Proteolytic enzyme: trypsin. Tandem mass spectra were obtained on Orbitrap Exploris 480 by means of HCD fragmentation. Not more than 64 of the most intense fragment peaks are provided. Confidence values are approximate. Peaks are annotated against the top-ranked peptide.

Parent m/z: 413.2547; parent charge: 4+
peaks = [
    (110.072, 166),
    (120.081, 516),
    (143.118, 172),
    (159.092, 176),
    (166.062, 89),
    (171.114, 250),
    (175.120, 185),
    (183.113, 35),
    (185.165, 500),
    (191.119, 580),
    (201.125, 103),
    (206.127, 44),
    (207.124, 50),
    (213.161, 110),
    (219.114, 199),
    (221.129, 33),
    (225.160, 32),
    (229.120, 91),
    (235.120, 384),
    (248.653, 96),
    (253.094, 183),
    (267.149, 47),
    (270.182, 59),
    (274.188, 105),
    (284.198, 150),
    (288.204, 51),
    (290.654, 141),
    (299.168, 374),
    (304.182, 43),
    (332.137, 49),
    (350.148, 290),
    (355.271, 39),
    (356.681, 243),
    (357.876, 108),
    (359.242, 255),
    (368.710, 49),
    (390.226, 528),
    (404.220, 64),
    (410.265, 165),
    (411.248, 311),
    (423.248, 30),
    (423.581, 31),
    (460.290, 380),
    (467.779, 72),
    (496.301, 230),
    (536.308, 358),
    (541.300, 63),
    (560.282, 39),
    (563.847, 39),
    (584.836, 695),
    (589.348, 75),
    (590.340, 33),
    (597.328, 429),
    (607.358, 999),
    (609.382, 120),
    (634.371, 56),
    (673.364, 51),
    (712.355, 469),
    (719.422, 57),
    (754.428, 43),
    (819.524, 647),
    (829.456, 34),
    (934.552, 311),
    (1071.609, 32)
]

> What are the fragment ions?
584.836 y10++, 819.524 y7+, 390.226 y10+++, 185.165 a2+, 536.308 y9++, 934.552 y8+, 350.148 PHD internal, 359.242 y3+, 496.301 y4+, 175.120 y1+, 110.072 imm H, 410.265 y7++, 284.198 LGL internal, 609.382 y5+, 213.161 b2+, 357.876 y9+++, 248.653 y4++, 467.779 y8++, 270.182 b3+, 719.422 y13++, 634.371 y11++, 288.204 y2+, 560.282 PHDPL internal, 1071.609 y9+, 423.581 y11+++ iso1, 423.248 y11+++

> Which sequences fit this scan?
VLGLVPHDPLLHAIR
Estimated confidence: 99%

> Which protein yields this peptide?
DRTGG domain-containing protein (DVU_3031, Q726S5, Nitratidesulfovibrio vulgaris), residues 200 to 214.

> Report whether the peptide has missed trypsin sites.
It has none.

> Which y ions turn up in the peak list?
y1, y2, y3, y4, y5, y7, y8, y9, y10, y11 and y13.